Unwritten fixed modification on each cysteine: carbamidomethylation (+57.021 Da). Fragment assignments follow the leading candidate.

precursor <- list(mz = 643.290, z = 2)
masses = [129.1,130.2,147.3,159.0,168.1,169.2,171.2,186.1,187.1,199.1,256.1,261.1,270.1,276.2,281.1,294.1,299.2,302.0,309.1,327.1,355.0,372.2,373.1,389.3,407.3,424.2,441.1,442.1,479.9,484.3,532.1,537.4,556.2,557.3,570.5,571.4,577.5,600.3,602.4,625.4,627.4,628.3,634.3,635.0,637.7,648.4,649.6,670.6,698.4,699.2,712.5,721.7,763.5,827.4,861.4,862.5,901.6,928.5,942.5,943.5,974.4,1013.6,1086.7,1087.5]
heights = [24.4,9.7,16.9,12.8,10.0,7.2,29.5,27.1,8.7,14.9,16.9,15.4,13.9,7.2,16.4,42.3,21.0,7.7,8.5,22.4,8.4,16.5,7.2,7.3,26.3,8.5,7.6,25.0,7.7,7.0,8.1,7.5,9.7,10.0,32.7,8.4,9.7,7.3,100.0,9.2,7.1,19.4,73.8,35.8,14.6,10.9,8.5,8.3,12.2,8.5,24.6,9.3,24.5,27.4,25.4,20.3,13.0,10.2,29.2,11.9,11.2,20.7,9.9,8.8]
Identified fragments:
147.3 → y1
294.1 → y2
407.3 → y3
570.5 → y4
712.5 → y6
827.4 → y7
942.5 → y8
1013.6 → y9
186.1 → b2
129.1 → y1-H2O
276.2 → y2-H2O
389.3 → y3-H2O
168.1 → b2-H2O
256.1 → b3-NH3
327.1 → b4-NH3
441.1 → b5-H2O
556.2 → b6-H2O
557.3 → b6-NH3
627.4 → b7-H2O
628.3 → b7-NH3
698.4 → b8-H2O
861.4 → b9-H2O
974.4 → b10-H2O
634.3 → precursor-H2O++
571.4 → y4 M+1
943.5 → y8 M+1
Top candidate: QGSADDAAYIM[+15.9949]K [very high]
Mods: oxidation on M11
Theoretical neutral mass: 1284.5656 Da
Matched intensity: 48%
From protein: NAD(P) transhydrogenase subunit beta (pntB, A0A1S1P869)
Protein positions: 297-308
Measured neutral mass: 1284.565 Da
Order taken from the database: Q1-G2

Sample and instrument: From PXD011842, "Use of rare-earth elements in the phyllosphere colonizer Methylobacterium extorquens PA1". The sample was prepared from Methylorubrum extorquens PA1. Recorded for this sample: strain: PA1; material: bacterial cells; setting: in planta (Arabidopsis thaliana phyllosphere). Proteolysis: trypsin. Fragment spectra were generated by HCD and measured on Orbitrap Fusion. Fragment masses are of low resolution, good to about 0.5 m/z.